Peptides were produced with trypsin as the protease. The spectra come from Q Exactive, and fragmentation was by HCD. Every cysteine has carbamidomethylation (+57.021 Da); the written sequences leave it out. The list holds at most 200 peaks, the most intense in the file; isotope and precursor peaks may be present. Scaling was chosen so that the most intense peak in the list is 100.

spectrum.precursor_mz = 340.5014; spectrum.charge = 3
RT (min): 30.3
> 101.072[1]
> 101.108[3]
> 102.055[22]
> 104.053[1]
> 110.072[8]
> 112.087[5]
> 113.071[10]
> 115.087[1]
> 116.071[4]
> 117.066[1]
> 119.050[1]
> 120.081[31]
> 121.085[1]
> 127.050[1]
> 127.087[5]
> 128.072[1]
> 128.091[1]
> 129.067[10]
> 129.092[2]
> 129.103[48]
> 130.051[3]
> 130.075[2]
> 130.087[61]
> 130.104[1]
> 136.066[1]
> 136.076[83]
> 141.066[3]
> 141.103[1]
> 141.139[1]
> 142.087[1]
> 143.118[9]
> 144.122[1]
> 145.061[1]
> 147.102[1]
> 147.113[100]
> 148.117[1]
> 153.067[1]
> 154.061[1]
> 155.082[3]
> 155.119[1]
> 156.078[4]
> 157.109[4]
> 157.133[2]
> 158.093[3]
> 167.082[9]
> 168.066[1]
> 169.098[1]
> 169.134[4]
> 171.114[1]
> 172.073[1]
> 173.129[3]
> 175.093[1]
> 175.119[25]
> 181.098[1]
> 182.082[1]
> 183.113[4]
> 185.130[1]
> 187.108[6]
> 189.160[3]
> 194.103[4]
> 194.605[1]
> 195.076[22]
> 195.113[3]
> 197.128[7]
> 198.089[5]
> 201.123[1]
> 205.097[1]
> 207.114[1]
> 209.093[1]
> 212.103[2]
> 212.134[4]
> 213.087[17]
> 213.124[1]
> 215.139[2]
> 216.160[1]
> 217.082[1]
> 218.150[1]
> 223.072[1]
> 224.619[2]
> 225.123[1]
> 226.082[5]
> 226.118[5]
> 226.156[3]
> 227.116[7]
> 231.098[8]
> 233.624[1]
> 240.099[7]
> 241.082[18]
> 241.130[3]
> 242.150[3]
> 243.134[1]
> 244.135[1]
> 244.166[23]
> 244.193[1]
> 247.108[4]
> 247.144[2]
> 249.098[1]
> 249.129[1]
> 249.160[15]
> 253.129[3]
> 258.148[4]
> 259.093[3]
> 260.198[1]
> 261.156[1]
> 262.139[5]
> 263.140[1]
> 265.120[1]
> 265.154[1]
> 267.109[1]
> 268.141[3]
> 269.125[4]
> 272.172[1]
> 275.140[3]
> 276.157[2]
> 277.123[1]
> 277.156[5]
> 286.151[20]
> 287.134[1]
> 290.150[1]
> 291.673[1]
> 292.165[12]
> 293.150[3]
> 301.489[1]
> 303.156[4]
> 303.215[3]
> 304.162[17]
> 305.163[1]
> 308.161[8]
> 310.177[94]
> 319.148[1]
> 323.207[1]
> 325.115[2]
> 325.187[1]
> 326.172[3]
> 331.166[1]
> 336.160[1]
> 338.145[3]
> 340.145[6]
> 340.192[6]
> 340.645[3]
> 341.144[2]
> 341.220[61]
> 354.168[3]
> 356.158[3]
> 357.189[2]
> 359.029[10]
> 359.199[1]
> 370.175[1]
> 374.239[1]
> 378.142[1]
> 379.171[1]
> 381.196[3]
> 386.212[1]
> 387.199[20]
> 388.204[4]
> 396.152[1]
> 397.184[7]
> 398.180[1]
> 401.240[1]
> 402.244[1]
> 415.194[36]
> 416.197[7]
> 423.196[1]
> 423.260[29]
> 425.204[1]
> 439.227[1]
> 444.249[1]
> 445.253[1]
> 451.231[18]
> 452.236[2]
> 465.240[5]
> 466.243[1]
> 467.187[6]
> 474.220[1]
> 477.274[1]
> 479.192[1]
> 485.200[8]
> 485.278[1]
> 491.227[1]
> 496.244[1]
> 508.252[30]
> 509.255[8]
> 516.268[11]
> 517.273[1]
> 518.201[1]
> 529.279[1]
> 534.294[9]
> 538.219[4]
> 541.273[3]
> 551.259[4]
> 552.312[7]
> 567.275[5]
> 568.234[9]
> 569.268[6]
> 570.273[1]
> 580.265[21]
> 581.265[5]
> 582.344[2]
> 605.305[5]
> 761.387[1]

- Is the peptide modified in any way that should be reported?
  Negative.

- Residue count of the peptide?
  8 residues in total.

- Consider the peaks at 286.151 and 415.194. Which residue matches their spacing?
  It works out to 129.043, which fits glutamate (E) (residue mass 129.043).

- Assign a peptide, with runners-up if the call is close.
  REEPGFER, 99%

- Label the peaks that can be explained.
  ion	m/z
b3	415.194
F immonium	120.081
y4	508.252
y1	175.119
E immonium	102.055
a3	387.199
b2	286.151
y3	451.231
y2	304.162
y4 iso1	509.255
b3 iso1	416.197
b3-H2O	397.184
b5	569.268
R-NH3 immonium	112.087
y5	605.305
y3(2+)	226.118
b5-H2O	551.259
y5(2+)	303.156
b2-NH3	269.125
a3 iso1	388.204
y1-H2O	157.109
y1-NH3	158.093
a5	541.273
b2-H2O	268.141
y3 iso1	452.236
b7(2+)	423.196
b5 iso1	570.273
y2 iso1	305.163
F immonium iso1	121.085
y4-NH3	491.227
y2-NH3	287.134

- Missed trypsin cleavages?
  The number of missed sites is 1: after R1.

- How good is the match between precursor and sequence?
  Theoretical m/z 340.5017; mass error -0.8 ppm.

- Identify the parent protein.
  SAFB-like transcription modulator (SLTM, A0A8V0ZSL6, Gallus gallus), residues 815 to 822.